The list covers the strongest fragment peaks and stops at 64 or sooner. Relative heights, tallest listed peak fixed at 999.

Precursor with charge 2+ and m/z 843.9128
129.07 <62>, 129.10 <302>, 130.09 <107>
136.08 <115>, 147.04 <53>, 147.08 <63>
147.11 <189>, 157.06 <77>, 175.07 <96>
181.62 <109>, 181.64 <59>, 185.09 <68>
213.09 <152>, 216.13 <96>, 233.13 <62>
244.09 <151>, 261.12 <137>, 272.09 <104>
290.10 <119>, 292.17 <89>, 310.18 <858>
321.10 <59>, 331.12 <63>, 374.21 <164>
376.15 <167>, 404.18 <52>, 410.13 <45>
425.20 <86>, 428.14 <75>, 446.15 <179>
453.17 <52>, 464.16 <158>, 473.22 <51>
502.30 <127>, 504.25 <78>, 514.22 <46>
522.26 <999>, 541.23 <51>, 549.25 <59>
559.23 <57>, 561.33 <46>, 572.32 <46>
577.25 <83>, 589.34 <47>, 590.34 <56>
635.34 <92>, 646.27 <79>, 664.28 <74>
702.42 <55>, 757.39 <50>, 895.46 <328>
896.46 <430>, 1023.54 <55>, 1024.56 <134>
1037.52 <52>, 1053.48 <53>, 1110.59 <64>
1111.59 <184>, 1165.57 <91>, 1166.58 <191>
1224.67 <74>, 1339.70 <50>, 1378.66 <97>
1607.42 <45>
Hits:
- SSSSDLSKPYIPDYK | 99%
Chemical formula: C75H115N17O27
Monoisotopic mass: 1685.8148 Da
Mass error: -2.2 ppm
Share of listed intensity explained: 71%
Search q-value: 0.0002
Order not shown by the fragments: S3-D5, P9-Y10
Marked peaks: {"129.10": "y1-H2O+", "130.09": "y1-NH3+", "136.08": "imm. Y", "147.08": "a2+", "147.11": "y1+", "157.06": "b2-H2O+", "175.07": "b2+", "185.09": "int. PD-CO", "213.09": "int. PD", "216.13": "int. SK", "233.13": "int. PY-CO", "244.09": "b3-H2O+", "261.12": "int. PY", "272.09": "int. SSD-H2O", "290.10": "int. SSD", "292.17": "y2-H2O+", "310.18": "y2+", "331.12": "b4-H2O+", "374.21": "int. PYI", "376.15": "int. PDY", "425.20": "y3+", "446.15": "b5-H2O+", "464.16": "b5+", "502.30": "int. KPYI", "504.25": "y4-H2O+", "522.26": "y4+", "549.25": "a6+", "559.23": "b6-H2O+", "577.25": "b6+", "635.34": "y5+", "646.27": "b7-H2O+", "664.28": "b7+", "895.46": "y7+", "1110.59": "y9+", "1165.57": "b11+"}

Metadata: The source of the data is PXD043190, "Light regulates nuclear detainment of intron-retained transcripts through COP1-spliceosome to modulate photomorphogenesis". Species of origin: Arabidopsis thaliana. Experimental condition: genotype: DCS3 overexpression (HA tag); treatment: immunoprecipitation bait DCS3 (HA tag). Digestion enzyme: trypsin. Instrument = Orbitrap Fusion; fragmentation = HCD.